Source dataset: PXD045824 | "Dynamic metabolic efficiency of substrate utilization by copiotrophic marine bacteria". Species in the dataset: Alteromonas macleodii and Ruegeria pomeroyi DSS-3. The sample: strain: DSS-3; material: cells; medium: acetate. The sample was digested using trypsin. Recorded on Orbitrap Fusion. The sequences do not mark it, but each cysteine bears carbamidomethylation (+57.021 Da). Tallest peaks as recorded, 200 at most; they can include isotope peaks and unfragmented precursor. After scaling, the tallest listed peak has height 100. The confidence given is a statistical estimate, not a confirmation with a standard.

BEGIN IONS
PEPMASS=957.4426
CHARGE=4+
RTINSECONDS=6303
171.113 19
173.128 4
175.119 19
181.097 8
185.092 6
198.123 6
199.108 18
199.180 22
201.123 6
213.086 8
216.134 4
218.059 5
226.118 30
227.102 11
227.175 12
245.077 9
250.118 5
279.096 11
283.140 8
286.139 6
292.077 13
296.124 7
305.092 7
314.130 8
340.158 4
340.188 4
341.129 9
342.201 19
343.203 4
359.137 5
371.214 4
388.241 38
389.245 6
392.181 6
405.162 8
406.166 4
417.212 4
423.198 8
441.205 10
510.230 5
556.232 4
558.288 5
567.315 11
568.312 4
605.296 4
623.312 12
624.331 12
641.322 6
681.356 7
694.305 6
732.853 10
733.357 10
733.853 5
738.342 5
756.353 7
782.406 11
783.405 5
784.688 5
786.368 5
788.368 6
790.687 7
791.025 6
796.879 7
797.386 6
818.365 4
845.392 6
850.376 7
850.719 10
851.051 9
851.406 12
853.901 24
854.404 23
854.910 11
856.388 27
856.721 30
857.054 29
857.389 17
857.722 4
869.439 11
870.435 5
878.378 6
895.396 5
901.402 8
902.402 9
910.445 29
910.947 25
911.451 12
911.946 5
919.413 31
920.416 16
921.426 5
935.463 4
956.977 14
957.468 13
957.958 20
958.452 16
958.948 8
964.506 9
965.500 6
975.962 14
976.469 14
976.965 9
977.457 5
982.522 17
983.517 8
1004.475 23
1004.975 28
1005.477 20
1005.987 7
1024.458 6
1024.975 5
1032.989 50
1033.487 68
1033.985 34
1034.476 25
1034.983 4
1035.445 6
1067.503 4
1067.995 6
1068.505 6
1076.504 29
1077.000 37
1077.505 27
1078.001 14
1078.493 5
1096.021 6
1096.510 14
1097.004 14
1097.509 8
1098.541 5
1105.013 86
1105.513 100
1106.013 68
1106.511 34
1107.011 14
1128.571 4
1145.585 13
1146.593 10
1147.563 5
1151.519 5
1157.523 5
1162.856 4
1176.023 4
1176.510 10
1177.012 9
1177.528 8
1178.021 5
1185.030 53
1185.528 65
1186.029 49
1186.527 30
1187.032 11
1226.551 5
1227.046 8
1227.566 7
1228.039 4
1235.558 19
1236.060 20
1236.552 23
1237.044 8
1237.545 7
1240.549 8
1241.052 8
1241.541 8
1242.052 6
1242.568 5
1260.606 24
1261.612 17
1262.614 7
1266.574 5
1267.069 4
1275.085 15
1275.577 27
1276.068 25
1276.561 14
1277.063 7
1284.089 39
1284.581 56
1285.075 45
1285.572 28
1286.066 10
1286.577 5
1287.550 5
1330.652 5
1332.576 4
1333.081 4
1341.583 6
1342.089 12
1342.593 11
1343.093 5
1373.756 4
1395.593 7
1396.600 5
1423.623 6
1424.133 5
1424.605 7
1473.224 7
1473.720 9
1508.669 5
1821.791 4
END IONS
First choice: ILDPQGGTSLYDPTCGSGGMLNQGYEYALQHDGRR
Confidence: very strong, 99%
Mods: only the fixed ones | Chemical formula: C162H248N48O56S2 | Error: -1.6 ppm | Matched intensity: 77% | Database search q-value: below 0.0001 | From protein: site-specific DNA-methyltransferase (adenine-specific) (hsdM, Q5LPW6) | Location: 205-239 | Species: Ruegeria pomeroyi | Observed mass: 3825.741 Da | Residues whose order the peaks leave open: P4-Q5, G24-E26, Y27-D32, G33-R34
Matched peaks:
ion	m/z
y20 2+ isotope	1105.513
y20 2+	1105.013
y18 2+ isotope	1033.487
y20 2+ 2nd isotope	1106.013
y21 2+ isotope	1185.528
y23 2+ isotope	1284.581
y21 2+	1185.030
y18 2+	1032.989
y21 2+ 2nd isotope	1186.029
y23 2+ 2nd isotope	1285.075
y23 2+	1284.089
y3	388.241
y19 2+ isotope	1077.000
y18 2+ 2nd isotope	1033.985
y20 2+ 3rd isotope	1106.511
internal-PQ	226.118
y23 3+ isotope	856.721
y21 2+ 3rd isotope	1186.527
y19 2+	1076.504
y15 2+	910.445
y23 3+ 2nd isotope	857.054
y17 2+ isotope	1004.975
y23 2+ 3rd isotope	1285.572
y23 3+	856.388
y23-NH3 2+	1275.577
y19 2+ 2nd isotope	1077.505
y23-NH3 2+ isotope	1276.068
y15 2+ isotope	910.947
y14 2+	853.901
b12	1260.606
y14 2+ isotope	854.404
y17 2+	1004.475
y22 2+ 2nd isotope	1236.552
a2	199.180
y22 2+ isotope	1236.060
y17 2+ 2nd isotope	1005.477
y22 2+	1235.558
y1	175.119
b3	342.201
internal-PT-CO	171.113
internal-PT	199.108
y23 3+ 3rd isotope	857.389
b12 isotope	1261.612
b10	982.522
y23-H2O 2+	1275.085
y20-NH3 2+	1096.510
y20-NH3 2+ isotope	1097.004
y16 2+ isotope	976.469
y19 2+ 3rd isotope	1078.001
y16 2+	975.962
y23-NH3 2+ 2nd isotope	1276.561
b11	1145.585
y15 2+ 2nd isotope	911.451
b2	227.175
b6	624.331
y24 2+ isotope	1342.089
b9	869.439
y14 2+ 2nd isotope	854.910
y24 2+ 2nd isotope	1342.593
b8	782.406
internal-YD	279.096
b5	567.315
y21-NH3 2+	1176.510
y12 2+ isotope	733.357
internal-PQGGT	441.205
b11 isotope	1146.593
y12 2+	732.853
y16 2+ 2nd isotope	976.965
y21-NH3 2+ isotope	1177.012
internal-PTC-H2O	341.129
b10-H2O	964.506
y22 2+ 3rd isotope	1237.044
internal-PT-H2O	181.097
internal-DP	213.086
y20-NH3 2+ 2nd isotope	1097.509
b10 isotope	983.517
y22-NH3 2+	1227.046
internal-PQG	283.140
b7	681.356
y17 2+ 3rd isotope	1005.987
b12 2nd isotope	1262.614
y23-NH3 2+ 3rd isotope	1277.063
y13 2+	796.879
internal-CGS	305.092
y14-NH3 2+	845.392
internal-PQ-CO	198.123
y13-NH3 2+	788.368
y24 2+	1341.583
internal-DP-CO	185.092
y18-NH3 2+	1024.458
y3 isotope	389.245
y20-H2O 2+	1096.021
y19-H2O 2+ 2nd isotope	1068.505
internal-LYD	392.181
y13 2+ isotope	797.386
internal-SL	201.123
y19-H2O 2+ isotope	1067.995
internal-PTC	359.137
internal-CG	218.059
y9-NH3	1098.541
b8 isotope	783.405
y24 2+ 3rd isotope	1343.093
b9 isotope	870.435
y9 2+	558.288
y15 2+ 3rd isotope	911.946
y22-H2O 2+	1226.551
y12 2+ 2nd isotope	733.853
y21-H2O 2+	1176.023
internal-PQGG	340.158
b3 isotope	343.203
b11-NH3	1128.571
y24-H2O 2+	1332.576
y3-NH3	371.214
internal-SL-CO	173.128
y19-H2O 2+	1067.503
y24-H2O 2+ isotope	1333.081